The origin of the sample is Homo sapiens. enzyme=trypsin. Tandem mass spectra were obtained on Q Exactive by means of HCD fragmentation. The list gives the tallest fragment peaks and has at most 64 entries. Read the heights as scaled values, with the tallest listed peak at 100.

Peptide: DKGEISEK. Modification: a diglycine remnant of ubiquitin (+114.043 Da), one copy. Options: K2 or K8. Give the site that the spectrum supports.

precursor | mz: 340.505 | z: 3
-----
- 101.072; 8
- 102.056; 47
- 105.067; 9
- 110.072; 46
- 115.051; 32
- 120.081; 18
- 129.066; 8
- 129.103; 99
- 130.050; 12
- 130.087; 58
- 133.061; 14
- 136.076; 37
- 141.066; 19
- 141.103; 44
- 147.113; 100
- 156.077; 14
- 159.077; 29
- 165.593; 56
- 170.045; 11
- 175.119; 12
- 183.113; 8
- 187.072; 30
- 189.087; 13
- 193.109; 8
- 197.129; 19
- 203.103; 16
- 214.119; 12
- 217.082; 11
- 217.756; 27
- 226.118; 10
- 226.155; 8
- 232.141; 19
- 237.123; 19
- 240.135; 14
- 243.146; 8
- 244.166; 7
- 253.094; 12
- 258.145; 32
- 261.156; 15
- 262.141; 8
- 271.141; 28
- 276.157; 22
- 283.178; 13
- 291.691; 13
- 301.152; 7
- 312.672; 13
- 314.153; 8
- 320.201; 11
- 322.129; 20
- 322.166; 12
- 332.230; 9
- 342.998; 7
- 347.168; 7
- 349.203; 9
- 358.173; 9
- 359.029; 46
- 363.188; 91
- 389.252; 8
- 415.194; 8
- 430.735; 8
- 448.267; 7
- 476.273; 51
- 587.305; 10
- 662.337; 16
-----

Putting the modification on K2 matches y1 at 147.113, y3 at 363.188 and y4 at 476.273; putting it on K8 does not. The modification is assigned to K2: DK[GG]GEISEK.

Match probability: 99%
Fragment ions: 102.056 = imm E, 129.103 = y1-H2O, 130.087 = y1-NH3, 147.113 = y1, 258.145 = y2-H2O, 276.157 = y2, 358.173 = b2, 363.188 = y3, 415.194 = b3, 476.273 = y4, 587.305 = y5-H2O, 662.337 = y6